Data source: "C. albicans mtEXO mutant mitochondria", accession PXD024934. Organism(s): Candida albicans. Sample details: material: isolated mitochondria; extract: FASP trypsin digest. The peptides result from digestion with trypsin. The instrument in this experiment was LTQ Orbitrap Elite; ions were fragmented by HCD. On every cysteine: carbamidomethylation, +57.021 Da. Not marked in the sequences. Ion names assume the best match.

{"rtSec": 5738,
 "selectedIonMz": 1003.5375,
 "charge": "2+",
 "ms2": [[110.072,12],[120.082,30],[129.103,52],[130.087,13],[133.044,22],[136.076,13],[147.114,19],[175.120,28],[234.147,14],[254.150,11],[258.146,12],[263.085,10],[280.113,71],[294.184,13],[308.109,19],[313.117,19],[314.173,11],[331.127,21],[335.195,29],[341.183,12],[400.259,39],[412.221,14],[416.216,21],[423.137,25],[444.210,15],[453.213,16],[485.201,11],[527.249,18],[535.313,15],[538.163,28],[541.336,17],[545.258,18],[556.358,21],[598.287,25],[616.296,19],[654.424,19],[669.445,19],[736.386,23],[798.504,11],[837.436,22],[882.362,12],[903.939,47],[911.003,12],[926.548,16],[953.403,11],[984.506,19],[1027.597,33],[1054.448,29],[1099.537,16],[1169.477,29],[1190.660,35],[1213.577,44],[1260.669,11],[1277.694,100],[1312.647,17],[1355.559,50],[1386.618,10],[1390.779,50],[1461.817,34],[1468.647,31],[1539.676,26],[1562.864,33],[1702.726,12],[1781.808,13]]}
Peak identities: 147.114 (y1 +K) | 400.259 (y4 +PGV) | 556.358 (y5 +R) | 669.445 (y6 +L) | 926.548 (y8 +QE) | 1027.597 (y9 +T) | 1190.660 (y10 +Y) | 1277.694 (y11 +S) | 1390.779 (y12 +L) | 1461.817 (y13 +A) | 1562.864 (y14 +T) | 331.127 (b4) | 444.210 (b5 +L) | 545.258 (b6 +T) | 616.296 (b7 +A) | 129.103 (y1-H2O) | 130.087 (y1-NH3) | 1260.669 (y11-NH3) | 313.117 (b4-H2O) | 527.249 (b6-H2O) | 598.287 (b7-H2O) | 416.216 (a5) | 254.150 (internal PGV) | 258.146 (internal SGL) | 136.076 (immonium Y)
Proposed peptide: ADSGLTALSYTQELRPGVK (prob. 0.99)
PTMs: none
Calculated mass: 2005.0480 Da
Explained intensity: 44%
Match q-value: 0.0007
Species: Candida albicans